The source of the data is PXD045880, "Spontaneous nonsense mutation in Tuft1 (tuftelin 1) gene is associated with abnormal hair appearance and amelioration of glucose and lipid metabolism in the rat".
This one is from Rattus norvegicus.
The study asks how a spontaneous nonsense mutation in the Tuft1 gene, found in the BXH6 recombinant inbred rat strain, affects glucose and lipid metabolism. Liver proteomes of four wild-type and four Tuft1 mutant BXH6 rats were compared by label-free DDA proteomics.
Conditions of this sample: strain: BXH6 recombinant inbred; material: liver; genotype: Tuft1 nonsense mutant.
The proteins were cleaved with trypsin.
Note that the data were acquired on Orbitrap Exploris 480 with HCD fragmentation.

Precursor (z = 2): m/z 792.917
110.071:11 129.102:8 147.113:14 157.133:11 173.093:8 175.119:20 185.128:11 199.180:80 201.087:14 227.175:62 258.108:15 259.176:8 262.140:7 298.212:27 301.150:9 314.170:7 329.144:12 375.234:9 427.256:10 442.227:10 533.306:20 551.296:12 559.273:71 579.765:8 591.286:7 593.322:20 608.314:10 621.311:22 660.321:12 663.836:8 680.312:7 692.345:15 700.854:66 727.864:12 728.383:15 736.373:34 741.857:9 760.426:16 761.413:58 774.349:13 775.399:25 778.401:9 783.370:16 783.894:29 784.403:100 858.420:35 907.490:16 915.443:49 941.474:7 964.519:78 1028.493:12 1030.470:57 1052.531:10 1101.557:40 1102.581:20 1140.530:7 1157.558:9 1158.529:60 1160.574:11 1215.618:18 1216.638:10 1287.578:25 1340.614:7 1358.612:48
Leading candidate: LAGQNHGFNLGTTVR (99%)
Calculated monoisotopic mass: 1583.8168 Da
Backbone bonds with an ion: 10 of 14
Source protein: RCG28487 (Gbp7, A6HW64)
Protein positions: 58-72
Organism: Rattus norvegicus
Observed mass: 1583.819 Da
Peak assignments: [(175.119, "y1"), (375.234, "y3"), (533.306, "y5"), (760.426, "y7"), (907.490, "y8"), (964.519, "y9"), (551.296, "y10(2+)"), (1215.618, "y11"), (608.314, "y11(2+)"), (700.854, "y13(2+)"), (736.373, "y14(2+)"), (185.128, "b2"), (621.311, "b6"), (1052.531, "b10"), (663.836, "y12-17(2+)"), (692.345, "y13-17(2+)"), (727.864, "y14-17(2+)"), (660.321, "b7-18"), (157.133, "a2"), (784.403, "prec-17(2+)"), (110.071, "H immonium")]